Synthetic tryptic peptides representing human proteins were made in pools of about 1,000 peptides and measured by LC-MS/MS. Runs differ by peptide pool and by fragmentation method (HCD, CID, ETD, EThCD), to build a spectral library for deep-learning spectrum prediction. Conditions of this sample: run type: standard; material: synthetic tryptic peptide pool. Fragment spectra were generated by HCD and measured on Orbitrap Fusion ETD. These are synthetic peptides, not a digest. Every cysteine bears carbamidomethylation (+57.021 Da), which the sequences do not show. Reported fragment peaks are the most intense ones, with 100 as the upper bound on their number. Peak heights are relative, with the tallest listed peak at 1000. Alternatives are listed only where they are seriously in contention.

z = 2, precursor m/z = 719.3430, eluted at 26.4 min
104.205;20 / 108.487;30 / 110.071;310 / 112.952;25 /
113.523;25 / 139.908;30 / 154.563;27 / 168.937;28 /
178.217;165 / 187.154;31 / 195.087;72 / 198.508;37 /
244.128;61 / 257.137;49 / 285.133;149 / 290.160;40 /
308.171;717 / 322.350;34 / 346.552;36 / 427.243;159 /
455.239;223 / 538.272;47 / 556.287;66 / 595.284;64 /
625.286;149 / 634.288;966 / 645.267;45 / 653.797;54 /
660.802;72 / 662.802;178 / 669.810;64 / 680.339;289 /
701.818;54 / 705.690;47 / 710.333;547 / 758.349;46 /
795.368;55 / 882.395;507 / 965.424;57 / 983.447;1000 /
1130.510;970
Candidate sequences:
1. LGHFTSDTSSRMV (confidence 0.99)
Modified residues: none; Formula: C60H96N18O21S; Mass error: -0.3 ppm; Intensity explained: 90%; Observed mass: 1436.671 Da; Peptide ends: one end was not made by the enzyme; Order not fixed by the main ion series: T8-R11
Annotated peaks: y9 (983.447), y10 (1130.510), y11++ (634.288), b3 (308.171), precursor-H2O++ (710.333), y8 (882.395), immonium H (110.071), y6 (680.339), b4 (455.239), y12++ (662.802), a4 (427.243), y11-H2O++ (625.286), int(HF) (285.133), b12++ (660.802), int(GH) (195.087), b5 (556.287), b11++ (595.284), y9-H2O (965.424), y7 (795.368), y12-H2O++ (653.797), int(HF-CO) (257.137), b5-H2O (538.272), b7 (758.349), b3-H2O (290.160)